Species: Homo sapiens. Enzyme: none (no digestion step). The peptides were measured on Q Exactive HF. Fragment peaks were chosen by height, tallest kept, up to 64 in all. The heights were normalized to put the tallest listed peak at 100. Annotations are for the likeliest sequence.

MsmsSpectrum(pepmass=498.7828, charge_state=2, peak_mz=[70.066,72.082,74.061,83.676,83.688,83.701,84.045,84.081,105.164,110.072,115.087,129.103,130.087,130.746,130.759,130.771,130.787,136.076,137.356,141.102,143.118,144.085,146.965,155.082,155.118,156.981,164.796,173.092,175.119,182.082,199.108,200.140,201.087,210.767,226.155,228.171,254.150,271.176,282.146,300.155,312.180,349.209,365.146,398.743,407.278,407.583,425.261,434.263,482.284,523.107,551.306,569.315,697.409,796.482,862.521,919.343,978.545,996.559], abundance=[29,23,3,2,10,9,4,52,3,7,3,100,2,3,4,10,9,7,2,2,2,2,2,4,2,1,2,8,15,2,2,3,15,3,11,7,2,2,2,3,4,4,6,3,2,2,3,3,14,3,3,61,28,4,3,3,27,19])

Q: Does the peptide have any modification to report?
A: None to report.

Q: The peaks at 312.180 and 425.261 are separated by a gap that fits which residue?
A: A residue mass of 113.084, that of leucine or isoleucine (L/I), matches the observed gap of 113.081.

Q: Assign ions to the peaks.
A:
y1 +R	175.12
y2 +H	312.18
y3 +I	425.26
y4 +G	482.28
y5 +S	569.32
y6 +K	697.41
y6^2	349.21
y7 +V	796.48
y7^2	398.74
y8^2 +A	434.26
b2 +EA	201.09
b3 +V	300.16
y5-H2O	551.31
b3-H2O	282.15
a2	173.09
parent	996.56
imm. V	72.08
imm. E-H2O	84.05
imm. K-NH3	84.08
imm. H	110.07

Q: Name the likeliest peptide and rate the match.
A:
1. EAVKSGIHR - 99%